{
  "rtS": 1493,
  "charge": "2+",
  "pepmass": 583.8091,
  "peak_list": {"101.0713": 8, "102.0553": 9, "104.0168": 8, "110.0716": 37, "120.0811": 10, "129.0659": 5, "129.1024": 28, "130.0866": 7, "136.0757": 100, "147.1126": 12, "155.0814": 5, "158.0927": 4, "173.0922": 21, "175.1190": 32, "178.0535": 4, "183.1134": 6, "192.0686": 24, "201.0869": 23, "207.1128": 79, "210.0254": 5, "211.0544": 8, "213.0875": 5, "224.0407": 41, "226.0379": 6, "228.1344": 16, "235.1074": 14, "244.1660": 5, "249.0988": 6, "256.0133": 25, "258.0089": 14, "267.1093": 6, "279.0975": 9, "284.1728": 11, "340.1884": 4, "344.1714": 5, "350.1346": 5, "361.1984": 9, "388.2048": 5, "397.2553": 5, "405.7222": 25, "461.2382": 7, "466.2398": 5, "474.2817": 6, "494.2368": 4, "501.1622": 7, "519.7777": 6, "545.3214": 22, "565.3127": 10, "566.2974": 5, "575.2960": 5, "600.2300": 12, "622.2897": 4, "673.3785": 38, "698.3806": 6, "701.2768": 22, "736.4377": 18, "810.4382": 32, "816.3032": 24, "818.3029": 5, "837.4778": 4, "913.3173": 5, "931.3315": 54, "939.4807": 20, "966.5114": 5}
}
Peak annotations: y1 175.1190, y2 361.1984, y3 474.2817, y4 545.3214, y5 673.3785, y6 810.4382, y6++ 405.7222, y7 939.4807, y8++ 519.7777, b2 129.0659, b3 228.1344, b5 494.2368, b6 622.2897, y1-NH3 158.0927, y2-NH3 344.1714, y7-H2O++ 461.2382, a2 101.0713, a5 466.2398, precursor-NH3++ 575.2960, imm(E) 102.0553, imm(H) 110.0716
Leading candidate: GAVEHQAIWR, very high
Elemental formula: C52H79N17O14 | Calculated mass: 1165.5992 Da | Error: +3.8 ppm | Bond coverage: 8 of 9 | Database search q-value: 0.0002 | Order taken from the database: G1-A2

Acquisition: The enzyme used for digestion was trypsin. The data come from Q Exactive HF.